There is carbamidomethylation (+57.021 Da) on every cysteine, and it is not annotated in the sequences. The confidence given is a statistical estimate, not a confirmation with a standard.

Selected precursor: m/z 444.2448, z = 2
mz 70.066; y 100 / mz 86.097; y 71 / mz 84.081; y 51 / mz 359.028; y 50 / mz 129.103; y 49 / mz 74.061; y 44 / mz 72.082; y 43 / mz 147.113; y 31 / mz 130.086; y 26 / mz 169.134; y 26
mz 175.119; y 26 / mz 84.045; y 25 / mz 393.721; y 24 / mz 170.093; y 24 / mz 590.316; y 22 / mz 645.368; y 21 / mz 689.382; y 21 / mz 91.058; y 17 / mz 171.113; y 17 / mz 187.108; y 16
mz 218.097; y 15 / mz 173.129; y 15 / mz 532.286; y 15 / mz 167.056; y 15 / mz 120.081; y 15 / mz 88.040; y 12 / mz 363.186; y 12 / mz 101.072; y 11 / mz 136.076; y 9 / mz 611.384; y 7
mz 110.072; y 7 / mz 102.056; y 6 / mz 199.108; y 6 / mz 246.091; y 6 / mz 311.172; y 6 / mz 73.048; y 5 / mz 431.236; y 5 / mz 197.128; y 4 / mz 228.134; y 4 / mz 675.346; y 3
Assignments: y1 147.113; y3 363.186; y5 590.316; y6 689.382; y7++ 393.721; b2 199.108; y1-H2O 129.103; y1-NH3 130.086; a1 74.061; a2 171.113; internal-PV-CO 169.134; internal-PV 197.128; internal-NL 228.134; internal-PVN 311.172; Imm-P 70.066; Imm-V 72.082; Imm-E-H2O 84.045; Imm-K-NH3 84.081; Imm-L/I 86.097; Imm-E 102.056
Top candidate: TPVNLSEK
Posterior probability: 99%
Mods: none | Formula: C38H66N10O14 | Calculated mass: 886.4760 Da | Precursor mass error: -1.1 ppm | Intensity explained: 67% | Bonds covered: 5 of 7 | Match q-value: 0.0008 | Observed mass: 886.475 Da | Order taken from the database: N4-L5, S6-E7

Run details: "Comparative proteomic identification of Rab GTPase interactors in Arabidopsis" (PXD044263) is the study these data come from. Biological source: Arabidopsis thaliana. Proteolysis: trypsin. Measurements were performed with Q Exactive as the instrument.